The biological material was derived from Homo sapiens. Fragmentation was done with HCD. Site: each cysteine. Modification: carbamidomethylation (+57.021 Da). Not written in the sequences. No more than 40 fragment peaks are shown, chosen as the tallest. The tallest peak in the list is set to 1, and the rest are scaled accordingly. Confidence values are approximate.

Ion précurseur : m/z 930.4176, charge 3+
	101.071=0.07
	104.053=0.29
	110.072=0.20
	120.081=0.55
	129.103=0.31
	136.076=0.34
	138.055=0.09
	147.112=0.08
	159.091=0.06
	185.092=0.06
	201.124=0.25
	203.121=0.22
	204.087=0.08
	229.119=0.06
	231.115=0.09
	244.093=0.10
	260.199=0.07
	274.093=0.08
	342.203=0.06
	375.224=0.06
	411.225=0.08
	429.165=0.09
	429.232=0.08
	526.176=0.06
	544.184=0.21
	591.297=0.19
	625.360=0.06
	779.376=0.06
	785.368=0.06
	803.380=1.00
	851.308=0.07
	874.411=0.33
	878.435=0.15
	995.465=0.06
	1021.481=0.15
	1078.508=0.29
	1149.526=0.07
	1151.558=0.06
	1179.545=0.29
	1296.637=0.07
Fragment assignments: 147.112 -> y1+ +K; 260.199 -> y2+ +L; 375.224 -> y3+ +D; 591.297 -> y5+ +TD; 803.380 -> y7+ +PD; 874.411 -> y8+ +A; 1021.481 -> y9+ +F; 1078.508 -> y10+ +G; 1179.545 -> y11+ +T; 129.103 -> y1-H2O+; 785.368 -> y7-H2O+; 201.124 -> SI internal; 229.119 -> LD internal; 244.093 -> DQ internal; 342.203 -> ILD internal; 429.232 -> SILD internal; 544.184 -> PDTDD internal; 101.071 -> Q immonium; 104.053 -> M immonium; 120.081 -> F immonium
Assignment: GDQDATMSILDISMMTGFAPDTDDLK via the M+1 peak [0.90]
Modifications: none | Calculated mass: 2787.2289 Da | Explained intensity: 69% | Bond coverage: 9 of 25 | Protein: Complement C3 (C3, P01024) | Protein positions: 1394-1419 | Organism: Homo sapiens | Measured neutral mass: 2788.231 Da (M+1 peak) | Stretches of unproven order: G1-M15, P20-D21, T22-D23